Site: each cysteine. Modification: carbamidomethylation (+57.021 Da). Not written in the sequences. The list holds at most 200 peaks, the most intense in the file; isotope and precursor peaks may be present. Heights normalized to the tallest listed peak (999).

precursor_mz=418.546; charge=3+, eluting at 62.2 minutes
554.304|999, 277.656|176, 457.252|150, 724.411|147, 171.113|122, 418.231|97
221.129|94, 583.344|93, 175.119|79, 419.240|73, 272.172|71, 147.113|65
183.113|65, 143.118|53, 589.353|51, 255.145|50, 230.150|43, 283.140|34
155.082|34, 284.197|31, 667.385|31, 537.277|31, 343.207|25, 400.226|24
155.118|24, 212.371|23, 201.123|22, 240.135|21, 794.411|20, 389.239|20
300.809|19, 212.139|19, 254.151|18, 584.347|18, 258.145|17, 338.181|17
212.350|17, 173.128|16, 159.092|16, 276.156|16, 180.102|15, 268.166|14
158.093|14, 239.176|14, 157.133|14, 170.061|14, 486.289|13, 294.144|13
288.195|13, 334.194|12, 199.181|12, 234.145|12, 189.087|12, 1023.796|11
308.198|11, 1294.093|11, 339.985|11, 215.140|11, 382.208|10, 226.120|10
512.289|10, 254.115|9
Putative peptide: QSNAEGIHLER (0.90)
Mods: none
Molecular formula: C51H84N18O19
Theoretical neutral mass: 1252.6160 Da
Bond coverage: 4 of 10
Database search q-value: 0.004
Peak labels: 143.12 (int. GI-28); 158.09 (y1-17); 171.11 (int. GI); 175.12 (y1); 277.66 (y4^2); 334.19 (y5^2); 537.28 (y4-17); 554.30 (y4); 667.39 (y5); 724.41 (y6)

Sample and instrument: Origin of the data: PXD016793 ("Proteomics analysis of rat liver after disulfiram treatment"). The material is from Rattus norvegicus. Experimental condition: strain: Sprague-Dawley; material: liver; treatment: none (standard diet alone); dose: 0 mg/kg body weight; medium: standard diet; time: 12 weeks. Enzyme used for proteolysis: trypsin. The peptide ions were fragmented by HCD; the mass spectrometer was Q Exactive.